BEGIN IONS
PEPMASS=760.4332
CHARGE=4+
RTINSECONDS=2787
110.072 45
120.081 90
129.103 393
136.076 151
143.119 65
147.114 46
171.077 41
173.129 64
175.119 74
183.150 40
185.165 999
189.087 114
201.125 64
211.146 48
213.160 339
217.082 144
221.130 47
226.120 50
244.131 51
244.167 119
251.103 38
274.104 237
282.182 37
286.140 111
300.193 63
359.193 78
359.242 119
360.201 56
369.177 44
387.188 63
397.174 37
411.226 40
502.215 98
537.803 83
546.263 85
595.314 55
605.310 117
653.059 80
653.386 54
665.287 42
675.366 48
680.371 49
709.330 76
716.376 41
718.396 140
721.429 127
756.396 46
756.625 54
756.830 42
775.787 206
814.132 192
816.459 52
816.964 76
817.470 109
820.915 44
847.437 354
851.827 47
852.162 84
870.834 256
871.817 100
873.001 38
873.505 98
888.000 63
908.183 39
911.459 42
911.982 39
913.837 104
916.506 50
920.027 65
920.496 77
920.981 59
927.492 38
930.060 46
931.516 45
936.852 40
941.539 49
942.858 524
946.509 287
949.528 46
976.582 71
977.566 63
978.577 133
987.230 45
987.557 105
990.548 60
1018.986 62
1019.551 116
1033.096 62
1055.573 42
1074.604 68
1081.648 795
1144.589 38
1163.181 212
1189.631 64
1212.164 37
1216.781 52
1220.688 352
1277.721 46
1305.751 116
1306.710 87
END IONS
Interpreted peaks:
175.12  y1 +R
359.24  y3 +IA
605.31  y5 +MD
718.40  y6 +I
847.44  y7 +E
946.51  y8 +V
1074.60  y9 +K
537.80  y9(2+)
1189.63  y10 +D
595.31  y10(2+)
680.37  y12(2+) +GL
920.03  y16(2+)
976.58  y17(2+) +L
1081.65  y19(2+) +PI
721.43  y19(3+)
1163.18  y20(2+) +Y
775.79  y20(3+)
1220.69  y21(2+) +D
814.13  y21(3+)
851.83  y22(3+) +I
1305.75  y23(2+) +G
870.83  y23(3+)
913.84  y24(3+) +E
942.86  y25(3+) +S
213.16  b2 +VI
300.19  b3 +S
1212.16  y21-NH3(2+)
282.18  b3-H2O
411.23  b4-H2O
185.17  a2
173.13  internal IS-CO
183.15  internal PI-CO
189.09  internal SE-CO
201.13  internal IS
211.15  internal PI
217.08  internal SE
244.13  internal DK
274.10  internal SEG
286.14  internal GID
387.19  internal ISEG
136.08  Imm-Y
852.16  y22(3+) M+1
Proposed peptides:
- VISEGIDYPILRPLIGLDKVEIMDIAR	secure
Formula: C138H232N34O40S | Calculated mass: 3037.6886 Da | Error: +5.0 ppm | Protein: Probable tRNA sulfurtransferase (thiI, Q6LXJ6) | Location: 307-333 | Taxon: Methanococcus maripaludis | Measured neutral mass: 3037.704 Da | Residues whose order the peaks leave open: V1-I2, P9-I10, R12-I15, G16-L17, M23-D24, I25-A26

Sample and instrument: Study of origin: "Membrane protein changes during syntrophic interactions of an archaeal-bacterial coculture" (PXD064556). The study's record names Nitratidesulfovibrio vulgaris str. Hildenborough and Methanococcus maripaludis S2. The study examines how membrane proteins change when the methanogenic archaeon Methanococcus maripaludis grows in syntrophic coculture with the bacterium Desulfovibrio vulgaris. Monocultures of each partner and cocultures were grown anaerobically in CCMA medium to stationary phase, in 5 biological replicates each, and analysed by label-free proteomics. Experimental condition: treatment: monoculture; material: whole cells; medium: CCMA medium, anaerobic, 37 °C; time: stationary phase. Digested with trypsin. Tandem mass spectra were obtained on Orbitrap Exploris 480 by means of HCD fragmentation.